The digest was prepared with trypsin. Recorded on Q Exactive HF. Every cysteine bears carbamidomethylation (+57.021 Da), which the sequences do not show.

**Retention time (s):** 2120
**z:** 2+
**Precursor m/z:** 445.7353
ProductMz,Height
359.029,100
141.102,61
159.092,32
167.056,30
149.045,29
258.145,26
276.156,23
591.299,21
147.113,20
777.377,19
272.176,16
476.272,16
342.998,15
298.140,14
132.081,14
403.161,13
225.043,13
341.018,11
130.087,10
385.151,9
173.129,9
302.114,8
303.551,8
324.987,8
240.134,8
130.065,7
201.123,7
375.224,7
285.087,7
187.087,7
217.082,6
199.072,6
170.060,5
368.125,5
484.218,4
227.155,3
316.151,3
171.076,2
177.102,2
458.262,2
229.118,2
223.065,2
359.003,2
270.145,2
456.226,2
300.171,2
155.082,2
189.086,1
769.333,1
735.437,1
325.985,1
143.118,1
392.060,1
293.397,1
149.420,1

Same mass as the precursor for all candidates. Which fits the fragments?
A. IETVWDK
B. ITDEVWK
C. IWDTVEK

Answer: C
Number of matched b and y ions: 2 for A, 2 for B and 7 for C.

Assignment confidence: very strong
Identified fragments:
mz,ion
147.113,y1
276.156,y2
375.224,y3
476.272,y4
591.299,y5
777.377,y6
300.171,b2
130.087,y1-NH3
258.145,y2-H2O
458.262,y4-H2O
272.176,a2
298.140,int(DTV-H2O)
316.151,int(DTV)
385.151,int(WDT-H2O)
403.161,int(WDT)
159.092,Imm-W